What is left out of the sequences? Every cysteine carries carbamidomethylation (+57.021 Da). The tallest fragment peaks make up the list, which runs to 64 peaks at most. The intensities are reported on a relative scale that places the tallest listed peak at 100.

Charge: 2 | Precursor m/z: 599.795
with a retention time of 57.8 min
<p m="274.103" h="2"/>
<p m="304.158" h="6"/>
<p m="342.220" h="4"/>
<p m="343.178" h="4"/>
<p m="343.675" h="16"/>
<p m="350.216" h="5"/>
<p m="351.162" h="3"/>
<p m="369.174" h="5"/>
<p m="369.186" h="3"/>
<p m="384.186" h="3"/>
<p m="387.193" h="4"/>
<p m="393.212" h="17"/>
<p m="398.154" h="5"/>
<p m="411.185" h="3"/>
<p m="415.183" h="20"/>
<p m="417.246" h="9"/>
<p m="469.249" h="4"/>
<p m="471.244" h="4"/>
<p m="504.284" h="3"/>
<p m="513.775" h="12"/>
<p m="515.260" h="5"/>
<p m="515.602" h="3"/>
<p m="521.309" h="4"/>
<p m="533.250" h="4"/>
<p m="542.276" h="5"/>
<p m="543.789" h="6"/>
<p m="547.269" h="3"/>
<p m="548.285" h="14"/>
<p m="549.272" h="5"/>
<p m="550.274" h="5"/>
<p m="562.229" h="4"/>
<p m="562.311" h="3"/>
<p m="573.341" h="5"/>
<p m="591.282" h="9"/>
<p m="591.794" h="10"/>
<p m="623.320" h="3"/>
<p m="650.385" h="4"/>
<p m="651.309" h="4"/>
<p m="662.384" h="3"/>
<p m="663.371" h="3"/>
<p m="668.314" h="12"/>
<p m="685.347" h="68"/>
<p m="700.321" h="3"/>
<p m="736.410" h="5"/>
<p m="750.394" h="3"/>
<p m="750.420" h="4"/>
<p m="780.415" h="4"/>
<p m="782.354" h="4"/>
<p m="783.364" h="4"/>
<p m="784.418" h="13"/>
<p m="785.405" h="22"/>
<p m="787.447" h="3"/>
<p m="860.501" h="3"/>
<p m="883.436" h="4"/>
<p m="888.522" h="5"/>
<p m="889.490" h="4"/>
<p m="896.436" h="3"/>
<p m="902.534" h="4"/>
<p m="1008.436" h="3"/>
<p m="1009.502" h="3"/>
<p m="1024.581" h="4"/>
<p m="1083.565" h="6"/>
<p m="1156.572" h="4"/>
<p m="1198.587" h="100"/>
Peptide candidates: {"N(deam)GELVHMLER": "99%"}
PTMs: deamidation on N1
Elemental formula: C50H83N15O17S
Calculated mass: 1197.5812 Da
Matched intensity: 57%
Backbone bonds with an ion: 7 of 9
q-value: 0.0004
Neutral mass: 1197.575 Da
Labelled peaks: 274.10 is a(3), 304.16 is y(2), 343.18 is y(5)^2, 398.15 is b(4)-17, 415.18 is b(4), 417.25 is y(3), 513.78 is y(8)^2, 542.28 is y(9)^2, 548.29 is y(4), 591.28 is prec-17^2, 623.32 is a(6), 651.31 is b(6), 668.31 is y(5)-17, 685.35 is y(5), 782.35 is b(7), 784.42 is y(6), 1009.50 is y(8)-17, 1083.57 is y(9), 1198.59 is prec

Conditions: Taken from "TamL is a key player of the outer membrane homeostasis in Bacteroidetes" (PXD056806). Source organism: Flavobacterium johnsoniae. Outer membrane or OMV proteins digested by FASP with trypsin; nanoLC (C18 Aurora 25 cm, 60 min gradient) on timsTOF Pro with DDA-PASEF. The sample: medium: CYE medium. Digestion protease: trypsin. Instrument = timsTOF Pro.